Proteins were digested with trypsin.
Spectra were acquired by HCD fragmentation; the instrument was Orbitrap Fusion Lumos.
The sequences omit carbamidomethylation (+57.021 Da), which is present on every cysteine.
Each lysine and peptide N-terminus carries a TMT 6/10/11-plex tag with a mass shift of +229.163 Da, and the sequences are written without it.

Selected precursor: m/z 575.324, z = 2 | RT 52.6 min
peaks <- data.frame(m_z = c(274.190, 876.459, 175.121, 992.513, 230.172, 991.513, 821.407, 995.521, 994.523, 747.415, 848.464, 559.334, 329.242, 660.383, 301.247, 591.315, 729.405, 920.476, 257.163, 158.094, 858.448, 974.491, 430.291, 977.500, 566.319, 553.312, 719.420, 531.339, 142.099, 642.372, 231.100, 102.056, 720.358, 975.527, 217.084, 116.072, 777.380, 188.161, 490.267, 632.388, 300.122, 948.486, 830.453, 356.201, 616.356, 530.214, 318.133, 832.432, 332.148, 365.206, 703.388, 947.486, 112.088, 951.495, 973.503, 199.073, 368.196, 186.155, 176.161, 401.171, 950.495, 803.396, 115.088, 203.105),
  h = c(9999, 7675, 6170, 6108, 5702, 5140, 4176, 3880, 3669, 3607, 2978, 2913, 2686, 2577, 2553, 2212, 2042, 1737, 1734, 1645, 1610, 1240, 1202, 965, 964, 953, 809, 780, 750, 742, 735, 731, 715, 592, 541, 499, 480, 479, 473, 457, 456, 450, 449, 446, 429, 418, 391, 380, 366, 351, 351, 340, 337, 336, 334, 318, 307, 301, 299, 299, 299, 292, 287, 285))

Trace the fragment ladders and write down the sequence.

For the precursor at m/z 575.324 in charge state 2+, the neutral mass is 1148.633 Da.

y-ion series, C-terminus onward, starting at 19.018 (water plus a proton):
y1 175.121: +156.103 = R
y2 274.190: +99.069 = V
y4 490.267: +216.077 = tentatively D + T, or E + S, order unknown
y5 591.315: +101.048 = T
y6 720.358: +129.043 = E
y7 821.407: +101.049 = T
Gap from the last y ion to MH+: 328.23 = V with the terminal +229.16

Starting from a proton (1.007), the b series reads from the N-terminus:
b1 329.242: +328.235 = V with the terminal +229.16
b2 430.291: +101.049 = T
b3 559.334: +129.043 = E
b4 660.383: +101.049 = T
b5 747.415: +87.032 = S
b6 876.459: +129.044 = E
b7 975.527: +99.068 = V
The gap from the last b ion to the whole peptide (MH+, less water) is 156.10, which corresponds to R

Spectrum assigned to VTETSEVR (calc. 1148.624 Da).

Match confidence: 99%
Fragment annotation:
- 102.056: E immonium
- 112.088: R-17 immonium
- 158.094: y1-17
- 175.121: y1
- 199.073: int. SE-18
- 203.105: int. TE-28
- 217.084: int. SE
- 230.172: whole tag
- 231.100: int. TE
- 257.163: y2-17
- 274.190: y2
- 300.122: int. ETS-18
- 301.247: a1
- 318.133: int. ETS
- 329.242: b1
- 332.148: int. TET
- 430.291: b2
- 490.267: y4
- 531.339: a3
- 559.334: b3
- 566.319: precursor-18(2+)
- 591.315: y5
- 632.388: a4
- 642.372: b4-18
- 660.383: b4
- 719.420: a5
- 720.358: y6
- 729.405: b5-18
- 747.415: b5
- 803.396: y7-18
- 821.407: y7
- 848.464: a6
- 858.448: b6-18
- 876.459: b6
- 975.527: b7